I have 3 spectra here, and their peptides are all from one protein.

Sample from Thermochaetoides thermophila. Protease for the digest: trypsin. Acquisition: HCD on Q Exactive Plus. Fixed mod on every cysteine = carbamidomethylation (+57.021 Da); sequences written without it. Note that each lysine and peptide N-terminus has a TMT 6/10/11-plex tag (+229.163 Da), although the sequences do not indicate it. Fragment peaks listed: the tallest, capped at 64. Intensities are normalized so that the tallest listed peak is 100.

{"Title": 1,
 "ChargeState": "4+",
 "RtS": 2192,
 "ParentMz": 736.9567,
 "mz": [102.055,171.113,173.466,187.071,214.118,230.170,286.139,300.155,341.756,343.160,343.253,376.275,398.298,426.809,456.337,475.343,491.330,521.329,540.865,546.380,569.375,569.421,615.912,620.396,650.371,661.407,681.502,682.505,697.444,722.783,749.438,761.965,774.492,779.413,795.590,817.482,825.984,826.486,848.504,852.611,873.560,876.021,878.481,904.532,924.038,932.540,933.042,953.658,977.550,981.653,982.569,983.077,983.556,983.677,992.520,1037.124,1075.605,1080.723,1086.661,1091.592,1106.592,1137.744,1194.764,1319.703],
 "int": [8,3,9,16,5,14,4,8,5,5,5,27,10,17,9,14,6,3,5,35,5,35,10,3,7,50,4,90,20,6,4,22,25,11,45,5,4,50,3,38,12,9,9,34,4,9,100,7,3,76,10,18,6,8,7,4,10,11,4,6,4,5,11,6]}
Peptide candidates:
1. ILLLLGEVGGVEEYKVIDAVK (0.90)
Peak labels: 376.275 y1 +K, 475.343 y2 +V, 546.380 y3 +A, 661.407 y4 +D, 774.492 y5 +I, 873.560 y6 +V, 615.912 y7^2 +K, 697.444 y8^2 +Y, 761.965 y9^2 +E, 826.486 y10^2 +E, 876.021 y11^2 +V, 904.532 y12^2 +G, 933.042 y13^2 +G, 982.569 y14^2 +V, 1075.605 y16^2 +GE, 343.253 b1 +I, 456.337 b2 +L, 569.421 b3 +L, 682.505 b4 +L, 795.590 b5 +L, 852.611 b6 +G, 981.653 b7 +E, 1080.723 b8 +V, 1137.744 b9 +G, 1194.764 b10 +G, 817.482 y10-H2O^2, 924.038 y13-H2O^2, 953.658 a7, 171.113 LG internal, 187.071 GE internal, 214.118 VGG internal, 286.139 GEV internal, 300.155 LGE internal, 343.160 GEVG internal, 521.329 YK internal, 620.396 YKV internal, 650.371 EYK internal, 749.438 EYKV internal, 779.413 EEYK internal, 102.055 imm(E), 230.170 whole tag, 983.077 y14^2 iso1

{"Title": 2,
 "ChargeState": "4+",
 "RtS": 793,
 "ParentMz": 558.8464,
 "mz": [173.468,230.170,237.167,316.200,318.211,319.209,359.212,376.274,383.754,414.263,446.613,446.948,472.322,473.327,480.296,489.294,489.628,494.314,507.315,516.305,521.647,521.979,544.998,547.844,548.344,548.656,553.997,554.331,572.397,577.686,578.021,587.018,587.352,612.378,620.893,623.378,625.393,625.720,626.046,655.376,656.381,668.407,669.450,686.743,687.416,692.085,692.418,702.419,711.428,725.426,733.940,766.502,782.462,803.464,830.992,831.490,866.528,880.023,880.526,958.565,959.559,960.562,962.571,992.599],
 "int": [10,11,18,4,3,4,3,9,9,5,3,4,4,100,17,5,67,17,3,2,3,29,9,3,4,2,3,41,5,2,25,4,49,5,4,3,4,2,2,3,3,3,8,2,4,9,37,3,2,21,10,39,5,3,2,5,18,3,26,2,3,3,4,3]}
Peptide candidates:
1. EGTIKPRPEPPVPK (0.99)
Peak labels: 376.274 y1 +K, 473.327 y2 +P, 237.167 y2^2, 572.397 y3 +V, 669.450 y4 +P, 766.502 y5 +P, 383.754 y5^2, 992.599 y7 +PE, 623.378 y9^2 +PR, 625.393 y13^3, 359.212 b1 +E, 494.314 b5^2, 620.893 b7^2 +PR, 414.263 b7^3, 446.613 b8^3 +P, 733.940 b9^2 +E, 489.628 b9^3, 782.462 b10^2 +P, 521.979 b10^3, 830.992 b11^2 +P, 554.331 b11^3, 880.526 b12^2 +V, 587.352 b12^3, 612.378 b7-NH3^2, 725.426 b9-NH3^2, 230.170 whole tag, 446.948 b8^3 iso1

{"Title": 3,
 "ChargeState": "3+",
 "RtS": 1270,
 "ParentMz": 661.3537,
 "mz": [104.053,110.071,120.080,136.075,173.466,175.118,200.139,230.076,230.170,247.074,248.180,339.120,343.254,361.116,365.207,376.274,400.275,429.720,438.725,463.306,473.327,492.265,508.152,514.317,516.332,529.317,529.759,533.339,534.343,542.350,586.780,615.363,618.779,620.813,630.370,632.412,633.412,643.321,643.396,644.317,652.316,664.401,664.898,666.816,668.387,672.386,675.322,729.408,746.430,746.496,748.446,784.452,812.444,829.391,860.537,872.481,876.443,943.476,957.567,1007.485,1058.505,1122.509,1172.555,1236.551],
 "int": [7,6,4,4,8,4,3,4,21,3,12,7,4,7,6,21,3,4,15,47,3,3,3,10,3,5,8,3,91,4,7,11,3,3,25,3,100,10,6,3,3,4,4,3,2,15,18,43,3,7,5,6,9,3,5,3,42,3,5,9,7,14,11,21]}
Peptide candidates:
1. IGNTGGM[Oxidation]MDNIVASK (0.99)
Peak labels: 376.274 y1 +K, 463.306 y2 +S, 534.343 y3 +A, 633.412 y4 +V, 746.496 y5 +I, 860.537 y6 +N, 343.254 b1 +I, 400.275 b2 +G, 514.317 b3 +N, 615.363 b4 +T, 672.386 b5 +G, 729.408 b6 +G, 876.443 b7 +M[Oxidation], 1007.485 b8 +M, 1122.509 b9 +D, 1236.551 b10 +N, 516.332 y3-H2O, 812.444 b7-CH4SO, 1058.505 b9-CH4SO, 1172.555 b10-CH4SO, 230.076 DN internal, 247.074 MD internal, 361.116 MDN internal, 508.152 M[Oxidation]MDN internal, 104.053 imm(M), 230.170 whole tag

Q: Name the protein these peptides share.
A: ATP citrate synthase (CTHT_0015950, G0S246, Chaetomium thermophilum).

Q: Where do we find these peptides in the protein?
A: IGNTGGMMDNIVASK (181-195), ILLLLGEVGGVEEYKVIDAVK (257-277), EGTIKPRPEPPVPK (352-365).

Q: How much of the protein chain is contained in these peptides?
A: 8% coverage, from 50 of 659 residues.